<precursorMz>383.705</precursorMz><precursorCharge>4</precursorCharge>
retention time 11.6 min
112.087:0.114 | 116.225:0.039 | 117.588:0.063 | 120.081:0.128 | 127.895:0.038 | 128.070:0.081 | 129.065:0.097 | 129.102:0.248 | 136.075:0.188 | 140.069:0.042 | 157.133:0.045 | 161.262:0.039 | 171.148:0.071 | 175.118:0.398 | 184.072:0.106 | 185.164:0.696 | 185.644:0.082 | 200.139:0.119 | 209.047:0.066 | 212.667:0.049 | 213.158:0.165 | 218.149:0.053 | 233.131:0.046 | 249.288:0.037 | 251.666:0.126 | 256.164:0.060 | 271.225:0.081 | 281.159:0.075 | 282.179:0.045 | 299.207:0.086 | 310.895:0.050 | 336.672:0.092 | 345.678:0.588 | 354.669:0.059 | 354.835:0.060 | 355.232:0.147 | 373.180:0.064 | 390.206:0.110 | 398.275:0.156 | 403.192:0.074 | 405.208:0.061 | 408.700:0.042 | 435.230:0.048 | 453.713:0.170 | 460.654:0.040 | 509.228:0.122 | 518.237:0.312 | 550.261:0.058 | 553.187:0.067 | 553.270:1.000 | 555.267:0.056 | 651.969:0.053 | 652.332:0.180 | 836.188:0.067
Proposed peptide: AKVVVETDERTER, almost certain, 99%
Formula: C63H110N20O24; Theoretical neutral mass: 1530.8002 Da; Matched intensity: 34%; Backbone bonds with an ion: 10 of 12; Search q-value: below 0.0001; Protein match: DNA gyrase subunit A (gyrA, A0A0K2G694); Taxon: Nitrospira moscoviensis; Measured neutral mass: 1530.791 Da; Order taken from the database: A1-K2, T11-E12
Annotated peaks: 112.09 [imm. R-NH3] | 175.12 [y1] | 200.14 [b2] | 281.16 [y4(2+)] | 282.18 [b3-NH3] | 299.21 [b3] | 336.67 [y5-H2O(2+)] | 345.68 [y5(2+)] | 398.28 [b4] | 403.19 [y6(2+)] | 405.21 [y3] | 453.71 [y7(2+)] | 509.23 [y8-H2O(2+)] | 518.24 [y8(2+)]

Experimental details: The origin of the sample is Nitrospira moscoviensis. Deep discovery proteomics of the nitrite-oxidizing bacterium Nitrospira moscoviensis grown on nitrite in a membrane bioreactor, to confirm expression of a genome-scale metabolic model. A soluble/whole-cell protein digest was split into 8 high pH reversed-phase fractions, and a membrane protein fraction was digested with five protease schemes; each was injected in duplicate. Sample details: run type: fraction series; strain: M-1; genome: NZ_CP011801.1; material: cells; medium: NOB mineral salts medium with nitrite; setting: membrane bioreactor, steady state; extract: soluble protein fraction, high pH reversed-phase fractionated; fraction: high pH fraction 8. The enzyme used for digestion was trypsin. The mass spectrometer used for acquisition was Q Exactive.